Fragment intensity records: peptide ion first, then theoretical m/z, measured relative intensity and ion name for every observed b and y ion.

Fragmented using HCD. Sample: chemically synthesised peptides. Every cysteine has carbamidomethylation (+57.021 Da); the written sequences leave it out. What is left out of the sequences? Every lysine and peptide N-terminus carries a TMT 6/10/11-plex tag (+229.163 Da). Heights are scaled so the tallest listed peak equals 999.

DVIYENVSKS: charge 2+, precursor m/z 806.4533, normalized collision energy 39
345.197	999 (b1)
444.266	599 (b2)
463.308	110 (y2)
550.340	180 (y3)
557.350	310 (b3)
649.408	50 (y4)
720.413	110 (b4)
753.932	20 (b9 2+)
763.451	70 (y5)
849.456	110 (b5)
892.494	50 (y6)
963.498	110 (b6)
1055.557	70 (y7)
1062.567	40 (b7)
1149.599	10 (b8)
1168.641	30 (y8)
1267.710	10 (y9)

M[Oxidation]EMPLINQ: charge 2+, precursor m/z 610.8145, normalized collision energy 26
147.076	220 (y1)
261.119	480 (y2)
374.203	60 (y3)
506.248	30 (b2)
584.340	40 (y5)
637.289	370 (b3)
847.426	999 (b5)
960.510	929 (b6)
1074.552	290 (b7)

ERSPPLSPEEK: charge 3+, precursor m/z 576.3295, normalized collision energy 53
258.161	999 (b2 2+)
301.677	182 (b3 2+)
350.203	327 (b4 2+)
359.213	654 (b1)
366.210	73 (y4 2+)
376.276	836 (y1)
398.729	763 (b5 2+)
455.271	127 (b6 2+)
498.787	36 (b7 2+)
505.318	708 (y2)
515.314	345 (b2)
602.346	73 (b3)
634.361	436 (y3)
731.414	291 (y4)
796.451	36 (b5)
818.446	91 (y5)
909.536	18 (b6)
1028.583	18 (y7)